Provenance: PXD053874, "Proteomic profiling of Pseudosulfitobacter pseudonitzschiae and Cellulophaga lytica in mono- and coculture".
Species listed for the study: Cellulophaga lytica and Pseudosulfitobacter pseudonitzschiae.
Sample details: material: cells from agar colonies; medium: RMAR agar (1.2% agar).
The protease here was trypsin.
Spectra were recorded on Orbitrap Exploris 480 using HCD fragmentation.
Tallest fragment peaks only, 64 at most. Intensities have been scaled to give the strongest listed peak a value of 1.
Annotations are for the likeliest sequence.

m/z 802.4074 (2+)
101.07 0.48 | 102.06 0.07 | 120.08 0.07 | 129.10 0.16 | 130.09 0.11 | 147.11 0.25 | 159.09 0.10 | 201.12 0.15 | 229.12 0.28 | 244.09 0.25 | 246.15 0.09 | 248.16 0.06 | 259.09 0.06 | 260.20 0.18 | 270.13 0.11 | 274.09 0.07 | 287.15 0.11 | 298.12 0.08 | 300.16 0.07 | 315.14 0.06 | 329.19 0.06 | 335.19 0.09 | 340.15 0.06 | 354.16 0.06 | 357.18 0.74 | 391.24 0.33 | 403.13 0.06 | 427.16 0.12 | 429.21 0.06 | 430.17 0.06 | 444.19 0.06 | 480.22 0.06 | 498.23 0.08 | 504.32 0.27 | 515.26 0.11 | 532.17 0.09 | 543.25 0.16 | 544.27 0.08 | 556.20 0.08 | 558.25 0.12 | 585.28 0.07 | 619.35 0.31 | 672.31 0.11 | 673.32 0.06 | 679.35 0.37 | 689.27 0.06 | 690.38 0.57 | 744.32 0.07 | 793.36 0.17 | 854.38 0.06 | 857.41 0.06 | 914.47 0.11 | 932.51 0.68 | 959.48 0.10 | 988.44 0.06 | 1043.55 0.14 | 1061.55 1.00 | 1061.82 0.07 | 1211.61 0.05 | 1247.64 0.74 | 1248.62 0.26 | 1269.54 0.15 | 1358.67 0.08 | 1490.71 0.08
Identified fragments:
mz,ion
1061.55,y_9
357.18,b_3
1247.64,y_10
932.51,y_8
690.38,y_6
101.07,imm. Q
679.35,y_11-H2O^2+
391.24,y_3
619.35,y_5
229.12,b_2
504.32,y_4
244.09,DQ internal
147.11,y_1
260.20,y_2
129.10,y_1-H2O
543.25,b_4
201.12,a_2
1043.55,y_9-H2O
287.15,QW-CO internal
130.09,y_1-NH3
515.26,a_4
159.09,imm. W
1358.67,y_11-NH3
1490.71,y_12
300.16,LAD internal
102.06,imm. E
315.14,QW internal
430.17,DQW internal
259.09,EE internal
340.15,b_3-NH3
Putative peptide: LDQWEELADIMLK
Estimated probability: 99%
Modified residues: none | Formula: C72H114N16O23S | Precursor mass error: +2.4 ppm | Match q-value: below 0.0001 | Protein's organism: Cellulophaga lytica | Neutral mass: 1602.800 Da